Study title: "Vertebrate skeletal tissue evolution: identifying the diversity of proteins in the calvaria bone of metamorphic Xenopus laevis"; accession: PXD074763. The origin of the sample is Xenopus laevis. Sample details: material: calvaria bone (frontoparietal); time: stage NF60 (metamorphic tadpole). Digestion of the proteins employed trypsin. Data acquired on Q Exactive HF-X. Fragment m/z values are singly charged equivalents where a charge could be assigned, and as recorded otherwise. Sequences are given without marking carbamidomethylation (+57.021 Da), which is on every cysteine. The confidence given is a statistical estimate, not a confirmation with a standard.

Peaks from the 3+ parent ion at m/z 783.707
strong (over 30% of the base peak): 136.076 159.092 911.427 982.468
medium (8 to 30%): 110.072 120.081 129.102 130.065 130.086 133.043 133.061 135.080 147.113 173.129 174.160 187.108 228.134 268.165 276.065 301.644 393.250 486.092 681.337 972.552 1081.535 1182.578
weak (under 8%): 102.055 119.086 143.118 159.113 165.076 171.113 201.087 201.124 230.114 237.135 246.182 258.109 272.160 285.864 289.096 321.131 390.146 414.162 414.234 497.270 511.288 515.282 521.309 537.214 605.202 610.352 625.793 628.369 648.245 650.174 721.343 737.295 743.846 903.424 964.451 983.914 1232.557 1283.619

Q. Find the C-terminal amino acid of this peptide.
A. Lysine, i.e. K.

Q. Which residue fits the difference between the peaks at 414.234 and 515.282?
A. Gap: 101.048 | Match: threonine (T) | Residue mass: 101.048

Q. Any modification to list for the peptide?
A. Modifications to report: none.

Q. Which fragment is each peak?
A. Imm-E at 102.055; Imm-F at 120.081; y1-H2O at 129.102; y1-NH3 at 130.086; Imm-C(cam) at 133.043; Imm-Y at 136.076; internal VA-CO at 143.118; y1 at 147.113; a2 at 159.113; internal VA at 171.113; internal TV-CO at 173.129; b2 at 187.108; internal AE at 201.087; internal TV at 201.124; internal VQ at 228.134; internal QT at 230.114; y2 at 246.182; b3-H2O at 268.165; internal TVA at 272.160; internal DC at 276.065; internal CQ at 289.096; internal TCQ at 390.146; y3 at 393.250; b4 at 414.234; b5-H2O at 497.270; b5 at 515.282; y4 at 521.309; internal TCQF at 537.214; b6-H2O at 610.352; b6 at 628.369; y5 at 681.337; b8 at 903.424; y7 at 911.427; y8-H2O at 964.451; y8 at 982.468; y9 at 1081.535; y10 at 1182.578

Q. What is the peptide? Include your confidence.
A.
1. VSVQTIDCYTTVAETCQFVK, confident, 99%